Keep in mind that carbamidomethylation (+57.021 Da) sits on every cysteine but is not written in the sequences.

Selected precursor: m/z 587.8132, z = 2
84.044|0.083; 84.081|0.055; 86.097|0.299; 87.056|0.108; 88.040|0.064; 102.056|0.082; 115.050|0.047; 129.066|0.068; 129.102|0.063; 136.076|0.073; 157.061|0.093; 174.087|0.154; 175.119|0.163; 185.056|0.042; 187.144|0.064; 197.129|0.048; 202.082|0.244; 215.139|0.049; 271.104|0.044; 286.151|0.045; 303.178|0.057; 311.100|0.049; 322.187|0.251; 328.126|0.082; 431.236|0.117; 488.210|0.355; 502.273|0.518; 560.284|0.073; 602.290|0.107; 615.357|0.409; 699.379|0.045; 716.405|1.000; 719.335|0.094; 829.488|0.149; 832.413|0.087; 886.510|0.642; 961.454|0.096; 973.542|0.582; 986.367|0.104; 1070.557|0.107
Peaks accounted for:
Imm-Q-17	84.044
Imm-L/I	86.097
a1	87.056
a2	174.087
y1	175.119
b2-17	185.056
internal-LT-28	187.144
internal-LT-18	197.129
b2	202.082
internal-LT	215.139
b3-18	271.104
y2-17	286.151
y2	303.178
b4-18	328.126
y3	431.236
y4	502.273
y5	615.357
y6-17	699.379
y6	716.405
y7	829.488
y8	886.510
y9	973.542
Peptide call: NSSGLTIAQQR, 99%
Monoisotopic mass: 1173.6102 Da
Share of listed intensity explained: 73%
Backbone bonds with an ion: 9 of 10
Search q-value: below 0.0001
Neutral mass: 1173.612 Da
Residues whose order the peaks leave open: N1-S2

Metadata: The biological material was derived from Schistosoma mansoni. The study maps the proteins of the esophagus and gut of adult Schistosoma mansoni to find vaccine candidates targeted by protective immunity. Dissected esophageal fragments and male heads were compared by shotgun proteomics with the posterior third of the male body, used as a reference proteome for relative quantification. Sample details: material: esophageal fragment; time: adult, 45 days after mouse infection. Enzyme: trypsin.